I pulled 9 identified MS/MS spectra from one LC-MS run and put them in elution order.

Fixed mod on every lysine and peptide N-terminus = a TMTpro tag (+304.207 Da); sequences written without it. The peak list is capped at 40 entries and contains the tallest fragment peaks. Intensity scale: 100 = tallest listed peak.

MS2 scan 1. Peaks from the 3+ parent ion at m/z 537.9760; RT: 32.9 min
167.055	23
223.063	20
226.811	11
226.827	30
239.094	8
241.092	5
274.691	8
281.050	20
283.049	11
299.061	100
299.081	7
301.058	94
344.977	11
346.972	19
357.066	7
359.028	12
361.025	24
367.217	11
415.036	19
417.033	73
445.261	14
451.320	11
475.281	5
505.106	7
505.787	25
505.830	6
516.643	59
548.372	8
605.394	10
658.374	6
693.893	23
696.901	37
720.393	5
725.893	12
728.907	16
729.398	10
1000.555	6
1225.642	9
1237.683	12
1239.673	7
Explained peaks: y(2)++ (274.691); y(1)+ (451.320); p-CH4SO+++ (516.643); y(2)+ (548.372); y(3)+ (605.394); b(7)-CH4SO+ (1000.555)
Peptide matches: {"RGENM(+15.99)VGPK": "90%"}

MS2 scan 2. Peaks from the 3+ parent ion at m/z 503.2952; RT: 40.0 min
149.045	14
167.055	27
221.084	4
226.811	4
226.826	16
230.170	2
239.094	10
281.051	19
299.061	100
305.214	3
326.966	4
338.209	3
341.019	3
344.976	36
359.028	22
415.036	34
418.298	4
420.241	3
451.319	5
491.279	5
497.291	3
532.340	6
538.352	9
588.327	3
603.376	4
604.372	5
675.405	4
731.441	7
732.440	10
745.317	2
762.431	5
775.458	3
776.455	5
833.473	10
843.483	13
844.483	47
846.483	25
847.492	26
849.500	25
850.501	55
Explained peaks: intact tag (305.214); y(3)++ (338.209); b(1)+ (420.241); y(1)+ (451.319); b(2)+ (491.279); p-H2O+++ (497.291); y(2)+ (538.352); y(3)+ (675.405); b(5)+ (762.431); b(6)+ (833.473)
Peptide matches: {"DALTGAHSK": "90%"}

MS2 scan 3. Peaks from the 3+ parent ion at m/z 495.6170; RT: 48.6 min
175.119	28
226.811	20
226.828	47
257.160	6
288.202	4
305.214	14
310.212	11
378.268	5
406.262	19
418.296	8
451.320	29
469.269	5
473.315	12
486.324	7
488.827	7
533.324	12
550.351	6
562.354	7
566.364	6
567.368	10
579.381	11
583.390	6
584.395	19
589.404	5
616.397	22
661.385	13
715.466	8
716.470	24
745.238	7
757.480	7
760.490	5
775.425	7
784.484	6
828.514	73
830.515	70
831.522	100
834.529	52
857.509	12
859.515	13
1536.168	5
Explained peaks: intact tag (305.214); b(1)+ (418.296); y(1)+ (451.320); b(2)+ (533.324); y(2)-NH3+ (562.354); y(2)+ (579.381); b(3)+ (661.385); b(4)+ (775.425)
Peptide matches: {"IDQNMQK": "90%"}

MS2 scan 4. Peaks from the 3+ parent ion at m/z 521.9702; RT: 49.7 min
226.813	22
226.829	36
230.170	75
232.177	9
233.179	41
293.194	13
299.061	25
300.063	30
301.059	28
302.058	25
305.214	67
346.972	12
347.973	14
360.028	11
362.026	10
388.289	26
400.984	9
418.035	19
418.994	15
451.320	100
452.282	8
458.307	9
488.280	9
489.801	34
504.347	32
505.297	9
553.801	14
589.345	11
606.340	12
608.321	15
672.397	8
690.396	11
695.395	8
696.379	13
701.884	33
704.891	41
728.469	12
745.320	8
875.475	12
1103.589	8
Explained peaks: intact tag (305.214); y(4)+ (458.307); b(6)++ (488.280); b(7)++ (553.801); y(5)+ (589.345); b(3)-NH3+ (672.397); y(6)+ (690.396); b(10)++ (695.395); y(8)+ (875.475); y(10)+ (1103.589)
Peptide matches: {"RVEGQTMILGR": "90%"}

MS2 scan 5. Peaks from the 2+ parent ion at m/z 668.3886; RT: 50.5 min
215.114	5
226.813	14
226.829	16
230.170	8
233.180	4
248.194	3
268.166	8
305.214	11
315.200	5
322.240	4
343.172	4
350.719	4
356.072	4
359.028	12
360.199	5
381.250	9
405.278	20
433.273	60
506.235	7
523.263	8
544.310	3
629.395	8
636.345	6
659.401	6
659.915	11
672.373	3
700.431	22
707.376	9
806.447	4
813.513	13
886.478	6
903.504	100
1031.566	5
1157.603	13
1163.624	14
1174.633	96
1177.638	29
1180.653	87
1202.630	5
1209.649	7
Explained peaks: y(2)-NH3+ (215.114); int PVA (268.166); intact tag (305.214); y(4)-NH3+ (343.172); y(4)+ (360.199); int PVAI (381.250); a(1)+ (405.278); b(1)+ (433.273); y(5)-NH3+ (506.235); y(5)+ (523.263); int PVAIY (544.310); b(3)+ (629.395); y(6)+ (636.345); b(4)+ (700.431); y(7)+ (707.376); y(8)+ (806.447); b(5)+ (813.513); y(9)-NH3+ (886.478); y(9)+ (903.504)
Peptide matches: {"QPVAIYGAGR": "99%"}

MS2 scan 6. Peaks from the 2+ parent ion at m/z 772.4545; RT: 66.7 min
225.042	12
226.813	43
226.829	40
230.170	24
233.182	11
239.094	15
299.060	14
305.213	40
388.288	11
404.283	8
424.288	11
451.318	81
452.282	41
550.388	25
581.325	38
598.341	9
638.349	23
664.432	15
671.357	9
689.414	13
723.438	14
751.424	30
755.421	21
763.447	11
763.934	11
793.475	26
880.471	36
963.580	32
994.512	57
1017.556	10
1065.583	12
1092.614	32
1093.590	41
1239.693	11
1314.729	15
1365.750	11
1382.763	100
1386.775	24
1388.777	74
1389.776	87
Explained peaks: intact tag (305.213); a(1)+ (424.288); y(1)+ (451.318); b(1)+ (452.282); y(2)+ (550.388); b(2)+ (581.325); b(3)+ (638.349); y(3)+ (664.432); a(4)+ (723.438); b(4)+ (751.424); p-H2O++ (763.447); p-NH3++ (763.934); y(4)+ (793.475); b(5)+ (880.471); y(6)+ (963.580); b(6)+ (994.512); a(7)+ (1065.583); y(7)+ (1092.614); b(7)+ (1093.590)
Peptide matches: {"FEGIENVK": "99%"}

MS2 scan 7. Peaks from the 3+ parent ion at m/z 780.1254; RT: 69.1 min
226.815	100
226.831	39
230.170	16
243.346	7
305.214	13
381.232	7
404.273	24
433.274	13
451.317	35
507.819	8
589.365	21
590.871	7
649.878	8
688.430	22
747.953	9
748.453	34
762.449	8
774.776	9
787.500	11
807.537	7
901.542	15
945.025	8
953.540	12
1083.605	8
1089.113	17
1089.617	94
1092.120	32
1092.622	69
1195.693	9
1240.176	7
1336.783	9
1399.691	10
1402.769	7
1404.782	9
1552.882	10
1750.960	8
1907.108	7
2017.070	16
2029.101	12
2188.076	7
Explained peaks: intact tag (305.214); y(4)++ (404.273); b(1)+ (433.274); y(1)+ (451.317); b(3)+ (589.365); b(4)+ (688.430); b(5)+ (787.500); y(4)+ (807.537); b(6)+ (901.542); y(15)-NH3++ (945.025); y(15)++ (953.540); y(8)+ (1195.693)
Peptide matches: {"QGVVVNIEATTDSIRK": "99%"}

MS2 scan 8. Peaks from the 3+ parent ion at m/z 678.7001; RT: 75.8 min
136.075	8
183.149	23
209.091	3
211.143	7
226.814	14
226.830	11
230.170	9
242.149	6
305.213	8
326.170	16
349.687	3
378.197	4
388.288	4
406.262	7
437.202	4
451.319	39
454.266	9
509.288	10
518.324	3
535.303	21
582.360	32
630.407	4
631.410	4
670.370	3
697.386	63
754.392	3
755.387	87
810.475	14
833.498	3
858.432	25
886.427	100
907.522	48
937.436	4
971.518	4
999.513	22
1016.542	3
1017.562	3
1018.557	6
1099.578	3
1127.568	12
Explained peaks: Y immonium (136.075); int PI-CO (183.149); int PI (211.143); int IQ (242.149); intact tag (305.213); int PID (326.170); b(1)+ (406.262); y(1)+ (451.319); y(5)++ (454.266); y(6)-H2O++ (509.288); b(2)+ (535.303); y(2)+ (582.360); a(3)+ (670.370); y(3)+ (697.386); b(4)+ (755.387); y(4)+ (810.475); a(5)+ (858.432); b(5)+ (886.427); y(5)+ (907.522); a(6)+ (971.518); b(6)+ (999.513); y(6)-H2O+ (1017.562); y(6)-NH3+ (1018.557); a(7)+ (1099.578); b(7)+ (1127.568)
Peptide matches: {"TEYGMIQPIDMK": "99%"}

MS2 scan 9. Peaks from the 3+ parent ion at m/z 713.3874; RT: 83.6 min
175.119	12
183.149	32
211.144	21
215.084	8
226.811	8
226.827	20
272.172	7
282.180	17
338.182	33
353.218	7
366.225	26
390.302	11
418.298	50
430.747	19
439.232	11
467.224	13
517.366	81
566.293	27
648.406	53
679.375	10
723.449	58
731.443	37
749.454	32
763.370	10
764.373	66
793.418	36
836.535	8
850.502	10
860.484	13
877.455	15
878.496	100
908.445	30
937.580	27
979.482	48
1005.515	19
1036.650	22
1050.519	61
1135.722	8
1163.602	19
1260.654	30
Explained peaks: y(1)+ (175.119); int PL-CO (183.149); int PL (211.144); int PLA (282.180); y(2)+ (338.182); int PLAA (353.218); a(1)+ (390.302); b(1)+ (418.298); y(3)+ (467.224); b(2)+ (517.366); y(4)+ (566.293); b(3)+ (648.406); y(5)+ (679.375); b(4)-H2O+ (731.443); b(4)+ (749.454); y(6)+ (793.418); a(5)+ (850.502); b(5)-H2O+ (860.484); b(5)+ (878.496); y(7)+ (908.445); y(8)+ (979.482); y(9)+ (1050.519); y(10)+ (1163.602); y(11)+ (1260.654)
Peptide matches: {"LVMTEPLAADNIVEYR": "99%"}
Likely co-fragmented peptide: ESGADIQVVTLPVAAIPR, charge 3, m/z 714.08; its peaks: y(2)+ (272.172); y(7)+ (723.449); b(5)+ (764.373); y(8)+ (836.535); b(6)+ (877.455); y(9)+ (937.580); b(7)+ (1005.515); y(10)+ (1036.650); y(11)+ (1135.722)

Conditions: The sample was prepared from Bdellovibrio bacteriovorus HD100. Sample conditions: strain: HD100 and K-12 MG1655; material: cell pellet; genotype: wild type; medium: Ca/HEPES buffer. Protease for the digest: trypsin. The mass spectrometer used for acquisition was Orbitrap Fusion Lumos.